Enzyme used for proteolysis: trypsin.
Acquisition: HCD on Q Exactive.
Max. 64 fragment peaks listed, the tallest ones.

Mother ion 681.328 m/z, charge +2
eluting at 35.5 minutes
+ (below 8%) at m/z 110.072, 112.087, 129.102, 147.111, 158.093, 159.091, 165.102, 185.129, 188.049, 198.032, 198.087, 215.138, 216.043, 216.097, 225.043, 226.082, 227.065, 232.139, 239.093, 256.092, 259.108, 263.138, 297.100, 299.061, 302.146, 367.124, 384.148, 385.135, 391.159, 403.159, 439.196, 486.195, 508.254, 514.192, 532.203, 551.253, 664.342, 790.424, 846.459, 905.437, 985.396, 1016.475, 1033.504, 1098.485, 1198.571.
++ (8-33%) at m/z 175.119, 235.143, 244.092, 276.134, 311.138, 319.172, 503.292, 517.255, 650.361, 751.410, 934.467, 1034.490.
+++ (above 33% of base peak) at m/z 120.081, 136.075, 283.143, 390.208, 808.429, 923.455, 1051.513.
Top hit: YFQDGTFIASGR [secure]
Mods: none
Chemical formula: C62H88N16O19
Bonds covered: 11 of 11
Precursor neutral mass: 1360.641 Da
Order not fixed by the main ion series: none
Labelled peaks:
112.09  imm R-NH3
120.08  imm F
136.08  imm Y
158.09  y1-NH3
175.12  y1
185.13  int IA
198.09  int ASG-H2O
216.10  int ASG
232.14  y2
244.09  int QD
276.13  int FQ
283.14  a2
302.15  y3-NH3
311.14  b2
319.17  y3
390.21  y4
391.16  int FQD
439.20  b3
503.29  y5
517.26  y10-H2O++
650.36  y6
751.41  y7
790.42  y8-H2O
808.43  y8
905.44  y9-H2O
923.46  y9
1033.50  y10-H2O
1034.49  y10-NH3
1051.51  y10
1198.57  y11